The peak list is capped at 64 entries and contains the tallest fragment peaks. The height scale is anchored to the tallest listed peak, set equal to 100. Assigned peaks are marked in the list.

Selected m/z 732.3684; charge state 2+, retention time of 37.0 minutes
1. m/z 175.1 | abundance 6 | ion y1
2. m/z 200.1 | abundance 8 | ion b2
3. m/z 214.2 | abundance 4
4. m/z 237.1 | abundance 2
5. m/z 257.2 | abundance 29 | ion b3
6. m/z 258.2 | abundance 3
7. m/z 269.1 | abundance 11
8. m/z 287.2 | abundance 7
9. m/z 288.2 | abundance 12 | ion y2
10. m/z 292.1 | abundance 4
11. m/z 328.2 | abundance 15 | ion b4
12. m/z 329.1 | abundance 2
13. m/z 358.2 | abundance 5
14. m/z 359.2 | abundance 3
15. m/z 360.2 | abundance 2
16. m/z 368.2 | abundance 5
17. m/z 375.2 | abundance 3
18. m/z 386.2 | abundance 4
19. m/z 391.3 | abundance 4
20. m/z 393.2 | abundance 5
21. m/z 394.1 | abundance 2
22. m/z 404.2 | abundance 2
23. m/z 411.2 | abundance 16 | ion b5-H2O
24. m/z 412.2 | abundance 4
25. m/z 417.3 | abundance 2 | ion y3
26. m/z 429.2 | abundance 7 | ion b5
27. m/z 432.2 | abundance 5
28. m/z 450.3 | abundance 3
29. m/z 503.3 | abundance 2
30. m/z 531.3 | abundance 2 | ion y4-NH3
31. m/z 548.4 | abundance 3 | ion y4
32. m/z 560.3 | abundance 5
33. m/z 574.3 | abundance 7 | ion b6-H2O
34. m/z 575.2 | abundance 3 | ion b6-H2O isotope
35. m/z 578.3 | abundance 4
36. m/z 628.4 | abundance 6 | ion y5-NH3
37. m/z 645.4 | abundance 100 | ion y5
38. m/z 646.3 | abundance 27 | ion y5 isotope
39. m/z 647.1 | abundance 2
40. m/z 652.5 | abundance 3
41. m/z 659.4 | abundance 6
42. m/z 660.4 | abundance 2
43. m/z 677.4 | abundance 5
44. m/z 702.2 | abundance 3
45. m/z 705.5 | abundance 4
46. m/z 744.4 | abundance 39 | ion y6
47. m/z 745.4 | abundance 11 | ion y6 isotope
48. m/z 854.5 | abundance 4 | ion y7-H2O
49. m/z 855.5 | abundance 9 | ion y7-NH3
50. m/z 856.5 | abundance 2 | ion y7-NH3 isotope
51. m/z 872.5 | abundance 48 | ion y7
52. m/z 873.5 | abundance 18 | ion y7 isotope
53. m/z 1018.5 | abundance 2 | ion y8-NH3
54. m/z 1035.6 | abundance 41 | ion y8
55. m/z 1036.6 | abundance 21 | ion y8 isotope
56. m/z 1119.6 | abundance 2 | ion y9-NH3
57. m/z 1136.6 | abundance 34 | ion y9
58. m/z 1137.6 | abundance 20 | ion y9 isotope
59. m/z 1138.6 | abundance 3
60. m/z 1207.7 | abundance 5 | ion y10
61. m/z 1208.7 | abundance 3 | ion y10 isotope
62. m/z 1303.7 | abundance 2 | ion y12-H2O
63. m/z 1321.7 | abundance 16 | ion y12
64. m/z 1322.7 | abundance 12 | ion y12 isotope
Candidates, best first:
1. [Carbamyl]-VGGATYQVPMEIR: fairly confident, 90%
Monoisotopic mass: 1462.7238 Da | Precursor mass error: -1.1 ppm | Share of listed intensity explained: 81% | Backbone bonds with an ion: 12 of 12 | Measured neutral mass: 1462.722 Da

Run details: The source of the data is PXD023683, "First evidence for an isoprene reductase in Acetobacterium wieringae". The sample was digested using trypsin. Instrument: Orbitrap Fusion Lumos, HCD. Fragment m/z values are accurate only to about 0.5.